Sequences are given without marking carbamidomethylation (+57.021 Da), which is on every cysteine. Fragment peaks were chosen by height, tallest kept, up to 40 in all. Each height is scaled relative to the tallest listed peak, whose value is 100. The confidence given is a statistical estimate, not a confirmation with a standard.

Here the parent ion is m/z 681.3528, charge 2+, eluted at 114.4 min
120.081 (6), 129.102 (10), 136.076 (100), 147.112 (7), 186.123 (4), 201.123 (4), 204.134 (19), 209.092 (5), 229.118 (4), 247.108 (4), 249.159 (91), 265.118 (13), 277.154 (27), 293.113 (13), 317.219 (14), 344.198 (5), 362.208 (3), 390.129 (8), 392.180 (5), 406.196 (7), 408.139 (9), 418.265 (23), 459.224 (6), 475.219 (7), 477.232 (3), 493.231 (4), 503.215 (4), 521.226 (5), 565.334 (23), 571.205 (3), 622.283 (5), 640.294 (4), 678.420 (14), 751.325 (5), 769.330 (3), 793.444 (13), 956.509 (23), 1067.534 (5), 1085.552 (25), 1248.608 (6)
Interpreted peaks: 136.076 [immonium Y], 249.159 [a2], 277.154 [b2], 1085.552 [y9], 418.265 [y4], 956.509 [y8], 565.334 [y5], 204.134 [y2], 678.420 [y6], 317.219 [y3], 793.444 [y7], 265.118 [internal YE-CO], 293.113 [internal YE], 129.102 [y1-H2O], 408.139 [internal EYD], 390.129 [internal EYD-H2O], 406.196 [b3], 147.112 [y1], 120.081 [immonium F], 1248.608 [y10], 344.198 [internal IFT-H2O], 392.180 [internal YDI], 1067.534 [y9-H2O], 521.226 [internal EYDI], 229.118 [internal DI], 201.123 [internal DI-CO], 186.123 [y2-H2O], 477.232 [internal DIFT], 362.208 [internal IFT], 571.205 [internal YEYD]
Candidate: LYEYDIFTLGK
Est. probability: 99%
Molecular formula: C66H96N12O19
Calculated mass: 1360.6915 Da
Cleavages seen: 10 of 10
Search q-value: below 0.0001
Protein match: Aminodeoxyfutalosine synthase (mqnE, A0AAI8MKL7)
Residues: 23-33
Protein's organism: Helicobacter cinaedi
Observed mass: 1360.691 Da
Order not fixed by the main ion series: none

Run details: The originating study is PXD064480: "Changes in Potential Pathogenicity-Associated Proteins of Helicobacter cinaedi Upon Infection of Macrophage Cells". Source species: Helicobacter cinaedi CCUG 18818 = ATCC BAA-847. Sample conditions: strain: ATCC BAA-847. Cleaved with trypsin. Measurements were performed with Q Exactive HF as the instrument.